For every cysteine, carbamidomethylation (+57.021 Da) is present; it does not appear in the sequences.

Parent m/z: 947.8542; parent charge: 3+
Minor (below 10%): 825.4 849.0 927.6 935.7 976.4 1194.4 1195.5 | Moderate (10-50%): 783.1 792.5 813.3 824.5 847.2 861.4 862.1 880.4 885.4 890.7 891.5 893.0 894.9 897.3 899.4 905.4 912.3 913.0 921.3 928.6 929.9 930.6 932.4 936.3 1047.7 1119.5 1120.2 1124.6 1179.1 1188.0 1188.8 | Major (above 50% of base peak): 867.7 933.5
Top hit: VAAPKHWMLDKLTGVFAPRPSTGPHK
Certainty: high
PTMs: none | Theoretical neutral mass: 2840.5272 Da | Explained intensity: 33% | Backbone bonds with an ion: 7 of 25 | Neutral mass: 2840.541 Da
Peaks accounted for:
mz,ion
867.7,y23^3
933.5,b17^2
899.4,b25^3
847.2,y16^2
1047.7,y10
824.5,b15^2
783.1,y15^2
976.4,y9

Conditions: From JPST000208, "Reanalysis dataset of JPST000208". The sample derives from Homo sapiens. Sample conditions: material: cultured cells; health: colorectal cancer; mixed cell lines: SW480 (non-metastatic) and SW620 (metastatic). The proteins were cleaved with trypsin. Acquisition instrument: LTQ Orbitrap Velos. Fragment masses are of low resolution, good to about 0.5 m/z.